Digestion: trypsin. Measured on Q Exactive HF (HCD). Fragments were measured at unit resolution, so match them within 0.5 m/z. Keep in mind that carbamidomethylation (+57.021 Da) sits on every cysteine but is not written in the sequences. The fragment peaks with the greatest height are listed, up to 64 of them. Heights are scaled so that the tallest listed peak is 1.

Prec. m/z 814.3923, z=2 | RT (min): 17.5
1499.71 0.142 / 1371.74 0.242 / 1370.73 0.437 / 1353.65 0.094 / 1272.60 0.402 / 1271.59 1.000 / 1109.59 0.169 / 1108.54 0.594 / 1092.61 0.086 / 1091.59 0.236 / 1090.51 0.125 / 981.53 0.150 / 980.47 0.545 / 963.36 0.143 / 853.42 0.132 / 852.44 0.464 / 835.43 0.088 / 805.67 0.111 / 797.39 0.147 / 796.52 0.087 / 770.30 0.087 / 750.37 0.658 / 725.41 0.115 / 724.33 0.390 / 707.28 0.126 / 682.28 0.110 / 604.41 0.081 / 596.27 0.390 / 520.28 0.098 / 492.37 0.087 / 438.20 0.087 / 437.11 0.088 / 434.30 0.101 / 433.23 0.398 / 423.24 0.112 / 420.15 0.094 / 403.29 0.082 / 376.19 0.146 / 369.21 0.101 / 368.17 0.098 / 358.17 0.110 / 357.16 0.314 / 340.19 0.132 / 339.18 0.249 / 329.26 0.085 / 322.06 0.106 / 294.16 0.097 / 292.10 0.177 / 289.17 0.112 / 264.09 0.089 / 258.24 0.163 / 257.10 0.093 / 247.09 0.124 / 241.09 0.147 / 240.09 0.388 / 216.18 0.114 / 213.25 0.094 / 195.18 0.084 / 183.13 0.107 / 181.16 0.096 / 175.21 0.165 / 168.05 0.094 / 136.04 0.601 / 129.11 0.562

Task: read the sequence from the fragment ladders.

Given a precursor m/z of 814.3923 and a charge of 2+, the neutral mass equals 1626.770 Da.

Series: y; read from: C-terminus; start: water plus a proton (19.018):
y1 175.21: +156.19 = R
y? 289.17: +113.96 = a gap consistent with N, or G + G
y? 376.19: +87.02 = S
y? 433.23: +57.04 = G
y? 596.27: +163.04 = Y
y? 724.33: +128.06 = K/Q
y? 852.44: +128.11 = K/Q
y? 980.47: +128.03 = K/Q
y? 1108.54: +128.07 = K/Q
y? 1271.59: +163.05 = Y
y? 1370.73: +99.14 = V
y? 1499.71: +128.98 = E
Whole peptide (MH+) minus the last y ion: 128.07 = K/Q

b-ion ladder, read starting at the N-terminus, from a single proton (1.007):
b2 258.24: +257.23 = possibly A + W, or C(+57.02) + P, or E + K/Q, or R + T
b3 357.16: +98.92 = V
b4 520.28: +163.12 = Y

Together the steps give (K/Q)EVY(K/Q)(K/Q)(K/Q)(K/Q)YGS{113.96}R, with each open stretch written as its mass.

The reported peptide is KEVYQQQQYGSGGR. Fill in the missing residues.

- GG: calculated 114.043, observed 113.96
The peptide's calculated mass is 1626.775 Da.

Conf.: firm, 99%
Peak assignments: 136.04 is imm Y; 175.21 is y(1); 240.09 is b(2)-H2O; 258.24 is b(2); 289.17 is y(3); 329.26 is a(3); 339.18 is b(3)-H2O; 357.16 is b(3); 376.19 is y(4); 433.23 is y(5); 434.30 is y(5) iso1; 492.37 is a(4); 520.28 is b(4); 596.27 is y(6); 707.28 is y(7)-NH3; 724.33 is y(7); 725.41 is y(7) iso1; 750.37 is y(13)++; 805.67 is parent-H2O++; 835.43 is y(8)-NH3; 852.44 is y(8); 853.42 is y(8) iso1; 980.47 is y(9); 981.53 is y(9) iso1; 1090.51 is y(10)-H2O; 1108.54 is y(10); 1109.59 is y(10) iso1; 1271.59 is y(11); 1272.60 is y(11) iso1; 1353.65 is y(12)-NH3; 1370.73 is y(12); 1371.74 is y(12) iso1; 1499.71 is y(13)